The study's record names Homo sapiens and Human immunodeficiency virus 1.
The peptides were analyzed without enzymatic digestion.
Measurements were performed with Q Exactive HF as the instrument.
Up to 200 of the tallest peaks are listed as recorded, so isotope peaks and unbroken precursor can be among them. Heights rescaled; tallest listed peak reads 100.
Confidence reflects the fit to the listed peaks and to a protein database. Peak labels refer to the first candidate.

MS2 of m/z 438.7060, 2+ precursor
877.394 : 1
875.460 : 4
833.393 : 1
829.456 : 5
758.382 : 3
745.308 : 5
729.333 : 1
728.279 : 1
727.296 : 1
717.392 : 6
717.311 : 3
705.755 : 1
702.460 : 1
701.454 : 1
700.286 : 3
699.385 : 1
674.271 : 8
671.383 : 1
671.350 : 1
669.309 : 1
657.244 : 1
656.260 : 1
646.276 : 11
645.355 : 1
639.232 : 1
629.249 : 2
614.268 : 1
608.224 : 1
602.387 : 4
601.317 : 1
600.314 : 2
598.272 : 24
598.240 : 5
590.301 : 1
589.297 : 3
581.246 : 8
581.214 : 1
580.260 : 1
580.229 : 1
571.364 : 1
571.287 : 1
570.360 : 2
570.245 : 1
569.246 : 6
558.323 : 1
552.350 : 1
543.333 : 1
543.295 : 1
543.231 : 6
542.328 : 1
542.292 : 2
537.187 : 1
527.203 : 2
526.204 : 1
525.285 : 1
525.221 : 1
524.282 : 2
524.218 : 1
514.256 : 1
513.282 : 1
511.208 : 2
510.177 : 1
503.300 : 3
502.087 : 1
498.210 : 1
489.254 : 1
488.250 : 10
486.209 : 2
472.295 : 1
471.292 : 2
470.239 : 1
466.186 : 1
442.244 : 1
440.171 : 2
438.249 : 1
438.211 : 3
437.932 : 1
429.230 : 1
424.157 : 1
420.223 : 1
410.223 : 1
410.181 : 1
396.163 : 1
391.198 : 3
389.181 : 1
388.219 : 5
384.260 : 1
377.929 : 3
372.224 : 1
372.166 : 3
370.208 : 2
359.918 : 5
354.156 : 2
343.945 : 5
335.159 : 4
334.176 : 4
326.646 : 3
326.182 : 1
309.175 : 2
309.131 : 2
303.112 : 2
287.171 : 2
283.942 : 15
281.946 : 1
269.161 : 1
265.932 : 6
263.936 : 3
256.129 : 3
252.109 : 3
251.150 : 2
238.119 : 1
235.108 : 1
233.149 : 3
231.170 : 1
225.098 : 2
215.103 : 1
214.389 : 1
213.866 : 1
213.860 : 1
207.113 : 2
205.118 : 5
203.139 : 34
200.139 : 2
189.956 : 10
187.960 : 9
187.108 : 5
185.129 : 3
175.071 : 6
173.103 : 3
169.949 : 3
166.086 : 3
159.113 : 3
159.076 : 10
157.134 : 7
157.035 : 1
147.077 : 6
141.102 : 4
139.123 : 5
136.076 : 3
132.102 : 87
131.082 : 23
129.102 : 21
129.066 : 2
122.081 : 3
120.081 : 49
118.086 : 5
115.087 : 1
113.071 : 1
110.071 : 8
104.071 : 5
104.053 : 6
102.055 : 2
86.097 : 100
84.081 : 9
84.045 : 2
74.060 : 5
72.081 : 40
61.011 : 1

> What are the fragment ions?
132.102 is y(1) +L, 203.139 is y(2) +A, 334.176 is y(3) +M, 391.198 is y(4) +G, 729.333 is y(7) +SHN, 235.108 is b(2) +FS, 372.166 is b(3) +H, 486.209 is b(4) +N, 543.231 is b(5) +G, 674.271 is b(6) +M, 745.308 is b(7) +A, 185.129 is y(2)-18, 354.156 is b(3)-18, 526.204 is b(5)-17, 656.260 is b(6)-18, 657.244 is b(6)-17, 727.296 is b(7)-18, 728.279 is b(7)-17, 207.113 is a(2), 646.276 is a(6), 717.311 is a(7), 225.098 is int SH, 252.109 is int HN, 303.112 is int NGM, 309.131 is int HNG, 396.163 is int SHNG, 440.171 is int HNGM, 86.097 is imm. L/I, 104.053 is imm. M, 110.071 is imm. H, 120.081 is imm. F

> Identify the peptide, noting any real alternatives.
FSHNGMAL 99%

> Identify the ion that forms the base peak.
At m/z 86.097: imm. L/I, corresponding to the immonium ion of leucine or isoleucine.

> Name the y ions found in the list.
y1, y2, y3, y4 and y7.

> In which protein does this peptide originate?
Endoplasmic reticulum junction formation protein lunapark (LNPK, Q9C0E8, Homo sapiens), residues 280 to 287.

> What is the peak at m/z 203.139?
The ion at m/z 203.139 is y(2), corresponding to the last 2 residues (AL), charge 1+.